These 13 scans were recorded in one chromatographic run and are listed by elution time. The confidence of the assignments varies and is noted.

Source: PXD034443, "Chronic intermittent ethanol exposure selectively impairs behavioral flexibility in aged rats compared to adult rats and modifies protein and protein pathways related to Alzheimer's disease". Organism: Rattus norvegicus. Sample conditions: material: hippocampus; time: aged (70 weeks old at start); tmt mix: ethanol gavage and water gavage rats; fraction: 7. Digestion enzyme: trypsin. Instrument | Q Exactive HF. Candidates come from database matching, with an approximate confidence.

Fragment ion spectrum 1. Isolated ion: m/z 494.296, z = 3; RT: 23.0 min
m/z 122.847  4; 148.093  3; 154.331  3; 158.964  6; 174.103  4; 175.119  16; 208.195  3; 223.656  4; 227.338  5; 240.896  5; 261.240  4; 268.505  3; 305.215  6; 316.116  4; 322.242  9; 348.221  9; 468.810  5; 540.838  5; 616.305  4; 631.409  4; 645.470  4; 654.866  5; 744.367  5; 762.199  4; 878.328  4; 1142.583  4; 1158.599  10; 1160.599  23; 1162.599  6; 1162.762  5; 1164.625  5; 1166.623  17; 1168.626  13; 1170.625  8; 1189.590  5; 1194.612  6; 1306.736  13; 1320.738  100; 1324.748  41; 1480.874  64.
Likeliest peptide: [+304.2071]-K[+304.2071]QASGPER (fairly confident)
Mods: a TMTpro tag on the N-terminus and a TMTpro tag on K1
Explained intensity: 24%
Residues whose order the peaks leave open: S4-G5, P6-E7
Fragment assignments:
175.119 → y1 +R
616.305 → y6
744.367 → y7 +Q
468.810 → b3++ +[+304.2071]-K[+304.2071]QA
540.838 → b5++ +SG
1480.874 → parent
305.215 → tag ion

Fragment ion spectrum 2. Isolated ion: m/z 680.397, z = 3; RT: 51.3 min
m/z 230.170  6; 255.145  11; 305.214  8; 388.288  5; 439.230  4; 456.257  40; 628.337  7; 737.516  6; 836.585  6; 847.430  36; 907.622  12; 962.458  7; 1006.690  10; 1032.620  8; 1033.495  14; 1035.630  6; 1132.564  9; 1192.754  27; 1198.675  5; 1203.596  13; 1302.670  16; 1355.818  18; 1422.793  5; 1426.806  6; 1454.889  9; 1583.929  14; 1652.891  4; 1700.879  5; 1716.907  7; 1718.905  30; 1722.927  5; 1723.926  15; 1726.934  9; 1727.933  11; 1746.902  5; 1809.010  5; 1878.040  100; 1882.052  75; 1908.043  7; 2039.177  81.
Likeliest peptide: [+304.2071]-K[+304.2071]VAVADYVEPSPR (confident)
Mods: a TMTpro tag on the N-terminus and a TMTpro tag on K1
Explained intensity: 51%
Residues whose order the peaks leave open: P10-R13
Fragment assignments:
456.257 → y4
847.430 → y7 +YVE
962.458 → y8 +D
1033.495 → y9 +A
1132.564 → y10 +V
1203.596 → y11 +A
1302.670 → y12 +V
737.516 → b1 +[+304.2071]-K[+304.2071]
836.585 → b2 +V
907.622 → b3 +A
1006.690 → b4 +V
1192.754 → b6 +AD
1355.818 → b7 +Y
1454.889 → b8 +V
1583.929 → b9 +E
255.145 → y2-NH3
439.230 → y4-NH3
2039.177 → parent
305.214 → tag ion

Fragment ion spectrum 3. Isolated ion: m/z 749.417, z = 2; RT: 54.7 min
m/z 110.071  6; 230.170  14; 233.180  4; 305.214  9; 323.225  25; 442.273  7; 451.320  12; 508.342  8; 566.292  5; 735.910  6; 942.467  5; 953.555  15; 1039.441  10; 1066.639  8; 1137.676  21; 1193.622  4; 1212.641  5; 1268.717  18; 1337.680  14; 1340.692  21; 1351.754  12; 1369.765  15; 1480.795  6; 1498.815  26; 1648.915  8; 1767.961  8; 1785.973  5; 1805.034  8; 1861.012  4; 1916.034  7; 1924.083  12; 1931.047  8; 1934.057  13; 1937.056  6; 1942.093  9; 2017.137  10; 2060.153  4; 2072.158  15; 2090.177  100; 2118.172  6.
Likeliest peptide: [+304.2071]-MYGEYVK[+304.2071] (tentative)
Fragment assignments:
451.320 → y1 +K[+304.2071]
305.214 → tag ion

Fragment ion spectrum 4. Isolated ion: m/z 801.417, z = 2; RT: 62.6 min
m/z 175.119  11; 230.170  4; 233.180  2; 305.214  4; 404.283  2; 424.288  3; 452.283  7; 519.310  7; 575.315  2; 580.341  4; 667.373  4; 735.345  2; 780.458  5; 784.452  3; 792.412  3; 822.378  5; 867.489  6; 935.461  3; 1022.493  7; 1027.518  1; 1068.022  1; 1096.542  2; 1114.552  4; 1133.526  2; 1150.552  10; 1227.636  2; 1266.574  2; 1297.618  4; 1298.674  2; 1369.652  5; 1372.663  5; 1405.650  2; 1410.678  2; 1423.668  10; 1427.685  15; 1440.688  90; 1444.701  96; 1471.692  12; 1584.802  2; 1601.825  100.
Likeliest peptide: [+304.2071]-FQSLSC[+57.0215]SLAER (confident)
Mods: a TMTpro tag on the N-terminus and carbamidomethylation on C6
Explained intensity: 42%
Residues whose order the peaks leave open: none
Fragment assignments:
175.119 → y1 +R
575.315 → y5
735.345 → y6 +C[+57.0215]
822.378 → y7 +S
935.461 → y8 +L
1022.493 → y9 +S
1150.552 → y10 +Q
452.283 → b1 +[+304.2071]-F
580.341 → b2 +Q
667.373 → b3 +S
780.458 → b4 +L
867.489 → b5 +S
1027.518 → b6 +C[+57.0215]
1114.552 → b7 +S
1227.636 → b8 +L
1298.674 → b9 +A
1133.526 → y10-NH3
1096.542 → b7-H2O
1410.678 → b10-NH3
424.288 → a1
792.412 → parent-H2O++
1601.825 → parent
305.214 → tag ion

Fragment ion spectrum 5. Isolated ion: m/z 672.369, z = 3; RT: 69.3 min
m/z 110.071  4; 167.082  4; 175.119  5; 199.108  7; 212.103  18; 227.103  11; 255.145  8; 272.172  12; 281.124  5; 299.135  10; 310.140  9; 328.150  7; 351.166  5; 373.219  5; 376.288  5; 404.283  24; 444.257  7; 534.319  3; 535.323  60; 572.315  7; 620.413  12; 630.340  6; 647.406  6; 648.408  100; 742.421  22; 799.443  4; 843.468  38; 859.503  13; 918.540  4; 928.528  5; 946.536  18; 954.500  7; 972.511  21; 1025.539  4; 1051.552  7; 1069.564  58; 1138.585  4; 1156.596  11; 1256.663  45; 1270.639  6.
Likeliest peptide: [+304.2071]-VMLPNSPETLGQATPR (confident)
Mods: a TMTpro tag on the N-terminus
Explained intensity: 94%
Residues whose order the peaks leave open: L10-G11
Fragment assignments:
175.119 → y1 +R
272.172 → y2 +P
373.219 → y3 +T
444.257 → y4 +A
572.315 → y5 +Q
742.421 → y7 +LG
843.468 → y8 +T
972.511 → y9 +E
1069.564 → y10 +P
1156.596 → y11 +S
1270.639 → y12 +N
404.283 → b1 +[+304.2071]-V
535.323 → b2 +M
648.408 → b3 +L
859.503 → b5 +PN
946.536 → b6 +S
255.145 → y2-NH3
954.500 → y9-H2O
1051.552 → y10-H2O
1138.585 → y11-H2O
928.528 → b6-H2O
1256.663 → b9-NH3
376.288 → a1
620.413 → a3
918.540 → a6
199.108 → int TP
212.103 → int PN
227.103 → int PE
281.124 → int PNS-H2O
299.135 → int PNS
310.140 → int PET-H2O
328.150 → int PET

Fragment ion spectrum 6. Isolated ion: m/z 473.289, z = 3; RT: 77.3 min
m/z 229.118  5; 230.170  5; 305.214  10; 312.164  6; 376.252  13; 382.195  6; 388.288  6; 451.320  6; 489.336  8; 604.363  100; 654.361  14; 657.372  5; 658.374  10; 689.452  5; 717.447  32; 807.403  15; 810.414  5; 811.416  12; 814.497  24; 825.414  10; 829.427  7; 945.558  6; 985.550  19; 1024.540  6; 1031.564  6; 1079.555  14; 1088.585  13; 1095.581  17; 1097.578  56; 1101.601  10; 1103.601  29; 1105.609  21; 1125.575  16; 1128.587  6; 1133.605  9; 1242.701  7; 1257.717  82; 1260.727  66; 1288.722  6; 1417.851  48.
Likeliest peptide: [+304.2071]-AVTLYDK[+304.2071] (tentative)
Fragment assignments:
451.320 → y1 +K[+304.2071]
376.252 → b1 +[+304.2071]-A
689.452 → b4 +VTL
1417.851 → parent
305.214 → tag ion

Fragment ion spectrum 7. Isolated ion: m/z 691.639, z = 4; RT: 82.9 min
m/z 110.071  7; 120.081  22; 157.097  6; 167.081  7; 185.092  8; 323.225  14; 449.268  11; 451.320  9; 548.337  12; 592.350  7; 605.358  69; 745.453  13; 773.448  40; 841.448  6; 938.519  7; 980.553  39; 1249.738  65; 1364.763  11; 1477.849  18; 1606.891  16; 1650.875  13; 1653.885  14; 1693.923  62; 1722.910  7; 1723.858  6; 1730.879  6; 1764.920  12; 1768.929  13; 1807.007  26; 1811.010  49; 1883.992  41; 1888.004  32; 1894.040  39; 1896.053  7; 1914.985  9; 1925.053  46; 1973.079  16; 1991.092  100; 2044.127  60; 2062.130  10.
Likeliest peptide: [+304.2071]-GSVGPAPSLSELDLRPPSPINLSR (confident)
Mods: a TMTpro tag on the N-terminus
Explained intensity: 66%
Residues whose order the peaks leave open: G1-S2, L14-R15, P16-R24
Fragment assignments:
980.553 → y9
1249.738 → y11 +LR
1364.763 → y12 +D
1477.849 → y13 +L
1606.891 → y14 +E
1693.923 → y15 +S
1807.007 → y16 +L
1894.040 → y17 +S
1991.092 → y18 +P
2062.130 → y19 +A
449.268 → b2 +[+304.2071]-GS
548.337 → b3 +V
605.358 → b4 +G
773.448 → b6 +PA
938.519 → y17-H2O++
1973.079 → y18-H2O
2044.127 → y19-H2O
745.453 → a6
157.097 → int VG
167.081 → int PS-H2O
185.092 → int PS

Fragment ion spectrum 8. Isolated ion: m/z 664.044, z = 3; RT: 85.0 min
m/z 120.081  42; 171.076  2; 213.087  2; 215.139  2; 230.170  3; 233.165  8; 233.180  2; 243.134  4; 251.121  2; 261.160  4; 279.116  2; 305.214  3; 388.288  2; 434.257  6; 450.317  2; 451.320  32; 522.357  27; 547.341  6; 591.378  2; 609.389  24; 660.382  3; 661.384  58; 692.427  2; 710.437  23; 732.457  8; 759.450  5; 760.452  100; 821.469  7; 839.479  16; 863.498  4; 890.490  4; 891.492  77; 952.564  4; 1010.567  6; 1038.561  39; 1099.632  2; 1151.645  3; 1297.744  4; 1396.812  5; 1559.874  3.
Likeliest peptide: [+304.2071]-ELNVMFIETSAK[+304.2071] (confident)
Mods: a TMTpro tag on the N-terminus and a TMTpro tag on K12
Explained intensity: 93%
Residues whose order the peaks leave open: none
Fragment assignments:
451.320 → y1 +K[+304.2071]
522.357 → y2 +A
609.389 → y3 +S
710.437 → y4 +T
839.479 → y5 +E
952.564 → y6 +I
1099.632 → y7 +F
434.257 → b1 +[+304.2071]-E
547.341 → b2 +L
661.384 → b3 +N
760.452 → b4 +V
891.492 → b5 +M
1038.561 → b6 +F
1151.645 → b7 +I
591.378 → y3-H2O
692.427 → y4-H2O
821.469 → y5-H2O
732.457 → a4
863.498 → a5
1010.567 → a6
215.139 → int IE-CO
233.165 → int FI-CO
243.134 → int IE
251.121 → int MF-CO
261.160 → int FI
279.116 → int MF
120.081 → Imm-F
305.214 → tag ion

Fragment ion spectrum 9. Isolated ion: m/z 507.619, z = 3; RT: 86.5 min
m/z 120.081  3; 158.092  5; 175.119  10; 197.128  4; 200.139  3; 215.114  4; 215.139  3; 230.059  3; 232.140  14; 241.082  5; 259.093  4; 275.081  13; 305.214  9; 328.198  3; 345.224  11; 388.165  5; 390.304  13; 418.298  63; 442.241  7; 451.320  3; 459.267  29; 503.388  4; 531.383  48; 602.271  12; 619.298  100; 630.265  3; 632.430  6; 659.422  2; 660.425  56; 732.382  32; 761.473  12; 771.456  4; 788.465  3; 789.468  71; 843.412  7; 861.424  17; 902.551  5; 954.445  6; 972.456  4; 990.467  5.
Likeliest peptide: [+304.2071]-LLEEIC[+57.0215]NLGR (confident)
Mods: a TMTpro tag on the N-terminus and carbamidomethylation on C6
Explained intensity: 94%
Residues whose order the peaks leave open: none
Fragment assignments:
175.119 → y1 +R
232.140 → y2 +G
345.224 → y3 +L
459.267 → y4 +N
619.298 → y5 +C[+57.0215]
732.382 → y6 +I
861.424 → y7 +E
990.467 → y8 +E
418.298 → b1 +[+304.2071]-L
531.383 → b2 +L
660.425 → b3 +E
789.468 → b4 +E
902.551 → b5 +I
158.092 → y1-NH3
215.114 → y2-NH3
328.198 → y3-NH3
442.241 → y4-NH3
602.271 → y5-NH3
843.412 → y7-H2O
972.456 → y8-H2O
771.456 → b4-H2O
390.304 → a1
503.388 → a2
632.430 → a3
761.473 → a4
241.082 → int EE-H2O
259.093 → int EE
275.081 → int C[+57.0215]N
388.165 → int IC[+57.0215]N
305.214 → tag ion

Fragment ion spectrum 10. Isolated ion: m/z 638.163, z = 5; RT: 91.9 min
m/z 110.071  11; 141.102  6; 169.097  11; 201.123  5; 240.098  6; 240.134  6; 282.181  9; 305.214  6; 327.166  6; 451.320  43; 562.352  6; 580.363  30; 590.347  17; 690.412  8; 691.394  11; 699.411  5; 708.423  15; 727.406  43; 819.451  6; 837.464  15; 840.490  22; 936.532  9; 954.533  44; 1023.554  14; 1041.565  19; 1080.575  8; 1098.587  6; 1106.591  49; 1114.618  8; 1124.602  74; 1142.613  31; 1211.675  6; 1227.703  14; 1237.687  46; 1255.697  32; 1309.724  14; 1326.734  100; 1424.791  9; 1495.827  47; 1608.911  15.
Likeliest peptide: [+304.2071]-AVDHINSTIAPALISSGLSVVEQEK[+304.2071] (confident)
Mods: a TMTpro tag on the N-terminus and a TMTpro tag on K25
Explained intensity: 80%
Residues whose order the peaks leave open: A1-D3, P11-V20
Fragment assignments:
451.320 → y1 +K[+304.2071]
580.363 → y2 +E
708.423 → y3 +Q
837.464 → y4 +E
936.532 → y5 +V
590.347 → b3 +[+304.2071]-AVD
727.406 → b4 +H
840.490 → b5 +I
954.533 → b6 +N
1041.565 → b7 +S
1142.613 → b8 +T
1255.697 → b9 +I
1326.734 → b10 +A
690.412 → y3-H2O
691.394 → y3-NH3
819.451 → y4-H2O
1023.554 → b7-H2O
1124.602 → b8-H2O
1237.687 → b9-H2O
562.352 → a3
699.411 → a4
1114.618 → a8
1227.703 → a9
141.102 → int AP-CO
169.097 → int AP
201.123 → int IS
240.134 → int APA
282.181 → int IAP
110.071 → Imm-H
305.214 → tag ion

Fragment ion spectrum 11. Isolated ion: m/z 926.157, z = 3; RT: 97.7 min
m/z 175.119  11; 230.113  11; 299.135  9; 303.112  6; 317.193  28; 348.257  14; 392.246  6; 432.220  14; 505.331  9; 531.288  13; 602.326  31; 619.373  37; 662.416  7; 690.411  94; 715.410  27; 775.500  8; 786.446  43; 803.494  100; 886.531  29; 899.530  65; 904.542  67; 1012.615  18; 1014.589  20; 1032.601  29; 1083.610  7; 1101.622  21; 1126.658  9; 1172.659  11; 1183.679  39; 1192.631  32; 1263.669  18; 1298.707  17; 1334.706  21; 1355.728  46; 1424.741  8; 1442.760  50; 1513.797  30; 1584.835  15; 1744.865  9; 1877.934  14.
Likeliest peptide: [+304.2071]-SLNALTQC[+57.0215]AASGDGNILALAVDAAR (confident)
Mods: a TMTpro tag on the N-terminus and carbamidomethylation on C8
Explained intensity: 94%
Residues whose order the peaks leave open: none
Fragment assignments:
175.119 → y1 +R
317.193 → y3 +AA
432.220 → y4 +D
531.288 → y5 +V
602.326 → y6 +A
715.410 → y7 +L
786.446 → y8 +A
899.530 → y9 +L
1012.615 → y10 +I
1126.658 → y11 +N
1183.679 → y12 +G
1298.707 → y13 +D
1355.728 → y14 +G
1442.760 → y15 +S
1513.797 → y16 +A
1584.835 → y17 +A
1744.865 → y18 +C[+57.0215]
392.246 → b1 +[+304.2071]-S
505.331 → b2 +L
619.373 → b3 +N
690.411 → b4 +A
803.494 → b5 +L
904.542 → b6 +T
1032.601 → b7 +Q
1192.631 → b8 +C[+57.0215]
1263.669 → b9 +A
1334.706 → b10 +A
1877.934 → b16
1424.741 → y15-H2O
886.531 → b6-H2O
1014.589 → b7-H2O
662.416 → a4
775.500 → a5
230.113 → int TQ
303.112 → int C[+57.0215]AA

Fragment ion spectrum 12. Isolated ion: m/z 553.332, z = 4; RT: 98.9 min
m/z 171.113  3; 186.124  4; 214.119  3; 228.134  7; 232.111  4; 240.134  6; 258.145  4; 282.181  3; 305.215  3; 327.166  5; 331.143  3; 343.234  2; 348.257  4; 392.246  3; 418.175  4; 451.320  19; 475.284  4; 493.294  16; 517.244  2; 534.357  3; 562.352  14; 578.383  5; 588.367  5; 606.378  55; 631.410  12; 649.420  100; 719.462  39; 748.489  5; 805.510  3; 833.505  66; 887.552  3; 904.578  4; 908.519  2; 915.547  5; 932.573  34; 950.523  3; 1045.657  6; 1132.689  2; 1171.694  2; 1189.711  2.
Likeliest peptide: [+304.2071]-STLLNVLSGLC[+57.0215]VPTK[+304.2071] (confident)
Mods: a TMTpro tag on the N-terminus, carbamidomethylation on C11 and a TMTpro tag on K15
Explained intensity: 91%
Residues whose order the peaks leave open: P13-T14
Fragment assignments:
451.320 → y1 +K[+304.2071]
649.420 → y3 +PT
748.489 → y4 +V
908.519 → y5 +C[+57.0215]
392.246 → b1 +[+304.2071]-S
493.294 → b2 +T
606.378 → b3 +L
719.462 → b4 +L
833.505 → b5 +N
932.573 → b6 +V
1045.657 → b7 +L
1132.689 → b8 +S
1189.711 → b9 +G
534.357 → y2-H2O
631.410 → y3-H2O
475.284 → b2-H2O
588.367 → b3-H2O
915.547 → b6-NH3
1171.694 → b9-H2O
578.383 → a3
805.510 → a5
904.578 → a6
171.113 → int GL
186.124 → int NV-CO
214.119 → int NV
228.134 → int LN
240.134 → int LSG-H2O
258.145 → int LSG
331.143 → int GLC[+57.0215]
418.175 → int SGLC[+57.0215]
305.215 → tag ion

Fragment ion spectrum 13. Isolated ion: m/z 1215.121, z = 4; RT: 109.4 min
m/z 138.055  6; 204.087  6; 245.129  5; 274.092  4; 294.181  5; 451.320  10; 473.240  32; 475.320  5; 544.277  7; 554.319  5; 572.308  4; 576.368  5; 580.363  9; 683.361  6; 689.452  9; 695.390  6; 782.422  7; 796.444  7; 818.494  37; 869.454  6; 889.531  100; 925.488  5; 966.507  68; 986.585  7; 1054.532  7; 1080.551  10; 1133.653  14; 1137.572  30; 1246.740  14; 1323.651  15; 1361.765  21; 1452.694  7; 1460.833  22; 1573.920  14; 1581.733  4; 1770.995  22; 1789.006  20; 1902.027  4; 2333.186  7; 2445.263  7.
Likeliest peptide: [+304.2071]-AVTLEAPFLDVLNTMMDTTLPLTLEELEEWGNPSSDEK[+304.2071] (confident)
Mods: a TMTpro tag on the N-terminus and a TMTpro tag on K38
Explained intensity: 90%
Residues whose order the peaks leave open: A1-V2, N13-T14, M15-L27
Fragment assignments:
451.320 → y1 +K[+304.2071]
580.363 → y2 +E
695.390 → y3 +D
782.422 → y4 +S
869.454 → y5 +S
966.507 → y6 +P
1080.551 → y7 +N
1137.572 → y8 +G
1323.651 → y9 +W
1452.694 → y10 +E
1581.733 → y11 +E
475.320 → b2 +[+304.2071]-AV
576.368 → b3 +T
689.452 → b4 +L
818.494 → b5 +E
889.531 → b6 +A
986.585 → b7 +P
1133.653 → b8 +F
1246.740 → b9 +L
1361.765 → b10 +D
1460.833 → b11 +V
1573.920 → b12 +L
1789.006 → b14 +NT
1770.995 → b14-H2O
1902.027 → b15-H2O
245.129 → int PF
473.240 → int PFLD
554.319 → int PLTLE
572.308 → int PFLDV
683.361 → int PLTLEE